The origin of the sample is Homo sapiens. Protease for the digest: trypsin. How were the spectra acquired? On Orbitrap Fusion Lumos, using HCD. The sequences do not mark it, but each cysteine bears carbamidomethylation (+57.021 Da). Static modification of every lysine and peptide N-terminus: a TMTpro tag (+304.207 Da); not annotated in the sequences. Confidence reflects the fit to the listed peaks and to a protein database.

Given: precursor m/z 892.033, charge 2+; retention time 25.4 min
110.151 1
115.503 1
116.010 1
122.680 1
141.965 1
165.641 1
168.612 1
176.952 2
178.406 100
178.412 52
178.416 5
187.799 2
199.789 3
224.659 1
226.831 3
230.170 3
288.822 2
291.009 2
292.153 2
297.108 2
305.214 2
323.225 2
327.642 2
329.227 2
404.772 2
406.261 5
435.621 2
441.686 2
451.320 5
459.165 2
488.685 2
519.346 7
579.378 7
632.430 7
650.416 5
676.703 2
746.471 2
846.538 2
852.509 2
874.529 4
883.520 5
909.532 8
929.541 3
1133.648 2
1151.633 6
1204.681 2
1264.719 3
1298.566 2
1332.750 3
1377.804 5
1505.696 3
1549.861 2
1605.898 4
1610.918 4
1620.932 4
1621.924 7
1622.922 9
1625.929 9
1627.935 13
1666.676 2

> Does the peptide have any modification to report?
No reportable modification.

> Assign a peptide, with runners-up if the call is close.
TLLNQGTTAQK
Estimated confidence: firm

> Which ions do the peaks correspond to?
451.320 = y1, 579.378 = y2, 650.416 = y3, 852.509 = y5, 909.532 = y6, 1151.633 = y8, 1264.719 = y9, 1377.804 = y10, 406.261 = b1, 519.346 = b2, 632.430 = b3, 746.471 = b4, 874.529 = b5, 1133.648 = b8, 1204.681 = b9, 1332.750 = b10, 846.538 = a5, 883.520 = parent-NH3²⁺, 305.214 = tag ion

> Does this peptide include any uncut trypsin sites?
Missed sites: 0.

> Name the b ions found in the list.
b1, b2, b3, b4, b5, b8, b9 and b10.